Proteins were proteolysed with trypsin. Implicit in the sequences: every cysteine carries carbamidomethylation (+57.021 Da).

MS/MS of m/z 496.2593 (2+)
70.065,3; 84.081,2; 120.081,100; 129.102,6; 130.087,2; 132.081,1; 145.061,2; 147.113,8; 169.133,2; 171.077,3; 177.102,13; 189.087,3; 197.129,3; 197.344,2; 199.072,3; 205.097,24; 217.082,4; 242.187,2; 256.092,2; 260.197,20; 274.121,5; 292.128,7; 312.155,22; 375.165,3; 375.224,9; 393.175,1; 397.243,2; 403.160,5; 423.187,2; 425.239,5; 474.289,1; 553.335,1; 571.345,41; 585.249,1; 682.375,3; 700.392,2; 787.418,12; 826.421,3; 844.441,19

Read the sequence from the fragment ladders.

The precursor, m/z 496.2593 with charge state 2+, has neutral mass 990.504 Da.

y ions in order from the C-terminus, measured from water plus a proton (19.018):
y1 147.113: +128.095 = K
y2 260.197: +113.084 = L/I
y3 375.224: +115.027 = D
y4 474.289: +99.065 = V
y5 571.345: +97.056 = P
y6 700.392: +129.047 = E
y7 787.418: +87.026 = S
y8 844.441: +57.023 = G
From: last y ion; to: whole peptide (MH+); difference: 147.07 = F

b ions, from the N-terminus, starting at a proton (1.007):
b2 205.097: +204.090 = a gap that fits F + G (order open)
b3 292.128: +87.031 = S

The spectrum is assigned to FGSEPVDLK, calculated mass 990.502 Da. These steps cannot tell L from I.

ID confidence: confident, 99%
Peak labels: imm P 70.065, imm K-NH3 84.081, imm F 120.081, y(1)-H2O 129.102, y(1)-NH3 130.087, internal GS 145.061, y(1) 147.113, internal PV-CO 169.133, a(2) 177.102, internal SE-CO 189.087, internal PV 197.129, internal SE-H2O 199.072, b(2) 205.097, internal SE 217.082, y(2)-H2O 242.187, y(2) 260.197, b(3)-H2O 274.121, b(3) 292.128, internal PVD 312.155, y(3) 375.224, b(4)-H2O 403.160, internal PVDL 425.239, y(4) 474.289, y(5)-H2O 553.335, y(5) 571.345, y(6)-H2O 682.375, y(6) 700.392, y(7) 787.418, y(8) 844.441